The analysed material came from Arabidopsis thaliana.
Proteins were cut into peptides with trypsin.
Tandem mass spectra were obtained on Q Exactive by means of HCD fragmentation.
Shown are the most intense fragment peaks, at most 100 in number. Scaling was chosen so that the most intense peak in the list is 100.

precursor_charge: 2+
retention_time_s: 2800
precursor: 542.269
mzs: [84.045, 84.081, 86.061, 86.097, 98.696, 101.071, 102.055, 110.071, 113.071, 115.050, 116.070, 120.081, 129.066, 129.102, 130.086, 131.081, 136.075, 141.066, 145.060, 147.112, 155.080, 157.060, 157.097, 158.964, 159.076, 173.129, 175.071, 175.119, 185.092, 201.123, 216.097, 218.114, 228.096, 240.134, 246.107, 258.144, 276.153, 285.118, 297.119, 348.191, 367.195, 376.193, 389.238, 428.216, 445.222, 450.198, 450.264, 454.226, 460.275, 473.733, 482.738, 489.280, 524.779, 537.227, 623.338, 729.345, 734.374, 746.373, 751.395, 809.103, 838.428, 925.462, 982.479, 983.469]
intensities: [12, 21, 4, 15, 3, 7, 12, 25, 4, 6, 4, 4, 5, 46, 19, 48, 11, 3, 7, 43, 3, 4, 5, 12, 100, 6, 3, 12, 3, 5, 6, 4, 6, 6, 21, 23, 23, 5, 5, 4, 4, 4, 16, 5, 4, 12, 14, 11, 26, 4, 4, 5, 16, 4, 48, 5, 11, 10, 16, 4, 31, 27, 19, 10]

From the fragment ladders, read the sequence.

Neutral mass 1082.523 Da (precursor m/z 542.269, 2+).

Start at 19.018 (water plus a proton) and follow the y series from the C-terminus:
y1 147.112: +128.094 = K
y2 276.153: +129.041 = possibly E
y3 389.238: +113.085 = L/I
y4 460.275: +71.037 = A
y5 623.338: +163.063 = Y
y6 751.395: +128.057 = Q
y7 838.428: +87.033 = S
y8 925.462: +87.034 = S
y9 982.479: +57.017 = G
From the last y ion up to MH+: 101.05 = T

b series, N-terminal end first, starting from the mass of a proton (1.007):
b2 159.076: +158.069 = perhaps A + S, or G + T (order unknown)
b3 246.107: +87.031 = S

What the steps support is TGSSQYAL<129.041>K; they leave the rest open. Each L may be isoleucine.

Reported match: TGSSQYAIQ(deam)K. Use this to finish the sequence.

Gap 129.041 -> Q(deam) (129.043)
Total: 1082.524 Da calculated, 1082.523 Da from the precursor.

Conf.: 0.99
Peaks accounted for: Imm-Q-NH3 84.045, Imm-K-NH3 84.081, Imm-L/I 86.097, Imm-Q 101.071, y1-H2O 129.102, y1-NH3 130.086, a2 131.081, Imm-Y 136.075, b2-H2O 141.066, internal-GS 145.060, y1 147.112, internal-SS-H2O 157.060, b2 159.076, internal-SS 175.071, internal-SQ 216.097, a3 218.114, b3-H2O 228.096, b3 246.107, y2-H2O 258.144, y2 276.153, internal-YAI 348.191, y3 389.238, internal-SQYA 450.198, y8-H2O^2+ 454.226, y4 460.275, y9-H2O^2+ 482.738, y5 623.338, y6-NH3 734.374, y6 751.395, y7 838.428, y8 925.462, y9 982.479